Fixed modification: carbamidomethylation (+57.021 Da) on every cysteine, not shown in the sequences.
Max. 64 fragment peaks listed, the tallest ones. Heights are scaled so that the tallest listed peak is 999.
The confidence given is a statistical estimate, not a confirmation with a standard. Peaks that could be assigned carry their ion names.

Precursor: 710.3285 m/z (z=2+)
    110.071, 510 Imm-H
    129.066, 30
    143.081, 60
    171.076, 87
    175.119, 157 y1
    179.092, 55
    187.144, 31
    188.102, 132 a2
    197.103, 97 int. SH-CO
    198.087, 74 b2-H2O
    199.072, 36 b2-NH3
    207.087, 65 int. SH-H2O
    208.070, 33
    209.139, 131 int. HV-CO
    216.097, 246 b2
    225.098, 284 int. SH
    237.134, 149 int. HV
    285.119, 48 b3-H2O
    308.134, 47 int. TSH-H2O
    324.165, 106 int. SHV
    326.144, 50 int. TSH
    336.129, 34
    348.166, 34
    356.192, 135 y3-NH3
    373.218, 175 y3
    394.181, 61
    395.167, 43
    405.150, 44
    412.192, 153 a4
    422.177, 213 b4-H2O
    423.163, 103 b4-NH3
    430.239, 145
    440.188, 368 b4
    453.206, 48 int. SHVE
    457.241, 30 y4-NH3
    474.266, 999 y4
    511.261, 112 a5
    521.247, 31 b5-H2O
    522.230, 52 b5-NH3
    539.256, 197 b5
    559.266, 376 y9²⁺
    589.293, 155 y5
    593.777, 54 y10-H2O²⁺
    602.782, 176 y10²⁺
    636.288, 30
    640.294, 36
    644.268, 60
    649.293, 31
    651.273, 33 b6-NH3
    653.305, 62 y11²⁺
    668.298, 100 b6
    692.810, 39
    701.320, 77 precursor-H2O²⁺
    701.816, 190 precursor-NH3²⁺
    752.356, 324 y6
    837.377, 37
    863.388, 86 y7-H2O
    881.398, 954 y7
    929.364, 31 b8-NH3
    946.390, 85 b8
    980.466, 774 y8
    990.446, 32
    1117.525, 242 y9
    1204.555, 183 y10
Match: NTSHVEYDTPTR
How sure: 99%
Modified residues: none
Formula: C59H90N18O23
Calculated mass: 1418.6426 Da
Error: -0.1 ppm
Precursor neutral mass: 1418.642 Da
Termini: one end was not made by the enzyme
Order not fixed by the main ion series: P10-T11

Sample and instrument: Digestion: trypsin. The fragmentation method was HCD, and the measurements were made on Q Exactive.